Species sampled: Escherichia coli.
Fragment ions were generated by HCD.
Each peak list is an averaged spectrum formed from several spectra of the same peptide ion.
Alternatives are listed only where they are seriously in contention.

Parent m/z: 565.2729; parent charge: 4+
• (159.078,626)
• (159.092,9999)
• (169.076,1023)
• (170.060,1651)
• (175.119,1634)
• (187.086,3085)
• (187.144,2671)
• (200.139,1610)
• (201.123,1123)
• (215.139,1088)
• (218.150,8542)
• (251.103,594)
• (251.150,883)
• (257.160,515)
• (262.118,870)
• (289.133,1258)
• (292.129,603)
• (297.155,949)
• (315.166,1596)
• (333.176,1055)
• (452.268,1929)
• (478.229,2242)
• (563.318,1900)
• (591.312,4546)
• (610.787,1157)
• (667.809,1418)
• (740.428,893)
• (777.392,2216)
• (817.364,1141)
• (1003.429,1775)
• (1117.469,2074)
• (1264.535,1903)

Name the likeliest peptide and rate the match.
KADYIWFNGEMVRWEDAK
ID confidence: 0.99

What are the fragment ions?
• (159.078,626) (n/a)
• (159.092,9999) (imm(W))
• (169.076,1023) (n/a)
• (170.060,1651) (n/a)
• (175.119,1634) (n/a)
• (187.086,3085) (n/a)
• (187.144,2671) (n/a)
• (200.139,1610) (b2)
• (201.123,1123) (y2-NH3)
• (215.139,1088) (n/a)
• (218.150,8542) (y2)
• (251.103,594) (n/a)
• (251.150,883) (n/a)
• (257.160,515) (n/a)
• (262.118,870) (internal FN)
• (289.133,1258) (n/a)
• (292.129,603) (n/a)
• (297.155,949) (b3-H2O)
• (315.166,1596) (b3)
• (333.176,1055) (y3)
• (452.268,1929) (n/a)
• (478.229,2242) (b4)
• (563.318,1900) (a5)
• (591.312,4546) (b5)
• (610.787,1157) (y10++)
• (667.809,1418) (y11++)
• (740.428,893) (n/a)
• (777.392,2216) (b6)
• (817.364,1141) (n/a)
• (1003.429,1775) (n/a)
• (1117.469,2074) (n/a)
• (1264.535,1903) (n/a)

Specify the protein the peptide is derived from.
Branched-chain-amino-acid aminotransferase (ilvE, P0AB80), residues 5 to 22.

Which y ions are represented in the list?
y2, y3, y10 and y11.

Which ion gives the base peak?
m/z 159.092 is labelled imm(W), which refers to the immonium ion of tryptophan.